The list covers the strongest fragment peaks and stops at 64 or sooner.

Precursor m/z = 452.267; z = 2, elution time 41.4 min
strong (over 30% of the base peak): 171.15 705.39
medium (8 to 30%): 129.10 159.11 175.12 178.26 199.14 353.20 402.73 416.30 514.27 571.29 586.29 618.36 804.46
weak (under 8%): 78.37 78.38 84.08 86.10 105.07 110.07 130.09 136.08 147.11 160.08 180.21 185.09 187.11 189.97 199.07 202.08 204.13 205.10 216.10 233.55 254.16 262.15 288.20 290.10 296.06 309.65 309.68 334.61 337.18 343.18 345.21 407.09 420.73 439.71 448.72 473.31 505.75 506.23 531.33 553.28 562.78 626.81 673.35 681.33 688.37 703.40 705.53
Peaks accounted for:
mz,ion
84.08,Imm-K-NH3
86.10,Imm-L/I
159.11,int. VS-CO
171.15,a2
175.12,y1
187.11,int. VS
199.14,b2
290.10,int. SSD
309.68,y5++
353.20,y6++
402.73,y7++
416.30,y3
531.33,y4
618.36,y5
688.37,y6-NH3
705.39,y6
804.46,y7
First choice: VVSSDLKR
Chance of being right: 0.98
Chemical formula: C38H70N12O13 | Observed mass: 902.519 Da | Residues whose order the peaks leave open: L6-K7

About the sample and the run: Conditions of this sample: organism: Saccharomyces cerevisiae. Protease for the digest: trypsin. Fragmentation type: HCD.